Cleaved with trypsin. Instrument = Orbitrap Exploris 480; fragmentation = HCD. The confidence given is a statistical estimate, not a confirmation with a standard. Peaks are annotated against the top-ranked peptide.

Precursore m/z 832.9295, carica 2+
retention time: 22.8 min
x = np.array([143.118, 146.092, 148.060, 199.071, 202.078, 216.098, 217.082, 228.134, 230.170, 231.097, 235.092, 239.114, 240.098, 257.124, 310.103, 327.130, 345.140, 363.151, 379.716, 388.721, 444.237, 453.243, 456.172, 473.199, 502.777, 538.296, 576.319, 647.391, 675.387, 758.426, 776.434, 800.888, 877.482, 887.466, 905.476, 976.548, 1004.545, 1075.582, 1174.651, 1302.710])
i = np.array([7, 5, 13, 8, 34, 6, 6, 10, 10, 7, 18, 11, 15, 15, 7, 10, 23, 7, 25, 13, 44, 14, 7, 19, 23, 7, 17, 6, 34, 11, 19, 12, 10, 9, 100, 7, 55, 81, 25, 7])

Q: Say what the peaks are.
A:
148.060 → y1
216.098 → internal QS
217.082 → y2-H2O
228.134 → internal VQ
230.170 → whole tag
231.097 → internal TE
235.092 → y2
257.124 → internal QQ
345.140 → y3-H2O
363.151 → y3
473.199 → y4-H2O
576.319 → b4
647.391 → a5
675.387 → b5
758.426 → b6-H2O
776.434 → b6
877.482 → a7
887.466 → b7-H2O
905.476 → b7
976.548 → a8
1004.545 → b8
1075.582 → b9
1174.651 → b10
1302.710 → b11

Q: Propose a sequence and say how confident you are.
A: [+229.1629]-TSGTVTEVAVQQSE
Reliability: secure

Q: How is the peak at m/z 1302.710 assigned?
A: m/z 1302.710 is due to b11, that is, the first 11 residues (TSGTVTEVAVQ), charge 1+.